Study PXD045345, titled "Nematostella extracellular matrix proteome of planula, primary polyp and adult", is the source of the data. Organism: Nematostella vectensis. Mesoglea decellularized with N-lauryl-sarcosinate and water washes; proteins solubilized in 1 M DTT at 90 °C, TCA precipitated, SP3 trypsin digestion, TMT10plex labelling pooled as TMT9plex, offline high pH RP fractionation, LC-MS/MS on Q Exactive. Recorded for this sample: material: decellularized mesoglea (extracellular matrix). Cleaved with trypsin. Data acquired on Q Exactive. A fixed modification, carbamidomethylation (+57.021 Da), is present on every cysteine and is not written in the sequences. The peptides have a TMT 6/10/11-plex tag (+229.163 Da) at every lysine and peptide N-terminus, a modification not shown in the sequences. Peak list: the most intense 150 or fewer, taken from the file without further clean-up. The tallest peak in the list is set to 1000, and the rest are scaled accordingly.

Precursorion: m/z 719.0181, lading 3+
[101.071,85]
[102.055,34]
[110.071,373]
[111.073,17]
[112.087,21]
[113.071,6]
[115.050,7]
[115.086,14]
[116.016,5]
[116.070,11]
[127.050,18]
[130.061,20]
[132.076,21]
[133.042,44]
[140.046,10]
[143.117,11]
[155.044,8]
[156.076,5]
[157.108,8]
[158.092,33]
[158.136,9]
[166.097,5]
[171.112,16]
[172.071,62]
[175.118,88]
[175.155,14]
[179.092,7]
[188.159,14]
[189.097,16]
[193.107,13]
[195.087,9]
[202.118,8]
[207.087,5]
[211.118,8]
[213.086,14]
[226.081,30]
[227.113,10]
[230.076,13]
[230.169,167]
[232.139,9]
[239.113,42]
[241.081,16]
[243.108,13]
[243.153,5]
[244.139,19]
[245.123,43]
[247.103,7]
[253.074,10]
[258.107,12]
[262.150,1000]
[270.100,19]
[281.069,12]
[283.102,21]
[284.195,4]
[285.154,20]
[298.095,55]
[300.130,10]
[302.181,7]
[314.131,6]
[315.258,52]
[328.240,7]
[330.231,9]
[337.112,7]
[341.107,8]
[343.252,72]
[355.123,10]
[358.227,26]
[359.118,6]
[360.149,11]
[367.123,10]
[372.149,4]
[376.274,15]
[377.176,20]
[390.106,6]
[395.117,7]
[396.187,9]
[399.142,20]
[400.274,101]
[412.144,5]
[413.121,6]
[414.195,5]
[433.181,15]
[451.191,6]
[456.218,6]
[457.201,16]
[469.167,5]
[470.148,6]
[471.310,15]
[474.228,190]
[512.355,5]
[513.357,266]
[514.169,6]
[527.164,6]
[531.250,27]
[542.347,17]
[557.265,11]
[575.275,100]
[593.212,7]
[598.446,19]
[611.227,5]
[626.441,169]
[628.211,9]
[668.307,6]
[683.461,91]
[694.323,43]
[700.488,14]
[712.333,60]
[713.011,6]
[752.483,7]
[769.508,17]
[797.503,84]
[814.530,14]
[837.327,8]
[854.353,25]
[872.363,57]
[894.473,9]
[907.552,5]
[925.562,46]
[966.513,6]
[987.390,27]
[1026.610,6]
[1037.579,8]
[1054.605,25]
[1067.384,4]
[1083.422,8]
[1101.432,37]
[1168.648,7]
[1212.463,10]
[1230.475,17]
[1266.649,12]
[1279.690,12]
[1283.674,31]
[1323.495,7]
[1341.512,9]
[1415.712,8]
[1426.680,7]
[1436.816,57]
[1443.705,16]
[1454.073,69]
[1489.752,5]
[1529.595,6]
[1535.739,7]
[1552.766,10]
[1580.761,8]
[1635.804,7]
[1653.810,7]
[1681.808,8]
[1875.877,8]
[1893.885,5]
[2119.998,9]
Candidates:
1) IGIIGNQENDCHTPDSR (99%)
Modified residues: only the fixed ones; Molecular formula: C85[13C]4H144N27[15N]O32S; Calculated mass: 2154.0327 Da; Error: -0.1 ppm; Explained intensity: 83%; Cleavages seen: 16 of 16; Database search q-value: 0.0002; Protein: Fibrinogen C-terminal domain-containing protein (NEMVEDRAFT_v1g248548, A7T1U4); Species: Nematostella vectensis; Neutral mass: 2154.032 Da
Ions assigned: y1 175.118 | y2 262.150 | y3 377.176 | y4 474.228 | y5 575.275 | y6 712.333 | y7 872.363 | y8 987.390 | y9 1101.432 | y10 1230.475 | y13 1529.595 | b1 343.252 | b2 400.274 | b3 513.357 | b4 626.441 | b5 683.461 | b6 797.503 | b7 925.562 | b8 1054.605 | b9 1168.648 | b10 1283.674 | b11 1443.705 | b12 1580.761 | b13 1681.808 | b15 1893.885 | y1-H2O 157.108 | y1-NH3 158.092 | y2-H2O 244.139 | y2-NH3 245.123 | y3-NH3 360.149 | y4-H2O 456.218 | y4-NH3 457.201 | y5-H2O 557.265 | y6-H2O 694.323 | y7-H2O 854.353 | y9-H2O 1083.422 | y10-H2O 1212.463 | y11-NH3 1341.512 | b7-H2O 907.552 | b8-NH3 1037.579 | b10-NH3 1266.649 | b11-NH3 1426.680 | b15-H2O 1875.877 | a1 315.258 | a4 598.446 | a6 769.508 | a8 1026.610 | a11 1415.712 | a12 1552.766 | a13 1653.810 | parent-H2O³⁺ 713.011 | int GI-CO 143.117 | int GI 171.112 | int GN 172.071 | int HT-CO 211.118 | int PD 213.086 | int ND 230.076 | int HT 239.113 | int NQ 243.108 | int QE 258.107 | int CH-CO 270.100 | int GII 284.195 | int IGN 285.154 | int CH 298.095 | int GNQ 300.130 | int TPD 314.131 | int END-H2O 341.107 | int END 359.118 | int NQE 372.149 | int NDC 390.106 | int CHT 399.142 | int DCH 413.121 | int HTPD 451.191 | int DCHT 514.169 | int NDCH 527.164 | Imm-Q 101.071 | Imm-E 102.055 | Imm-H 110.071 | Imm-R-NH3 112.087 | Imm-C(cam) 133.042 | tag ion 230.169 | Imm-H M+1 111.073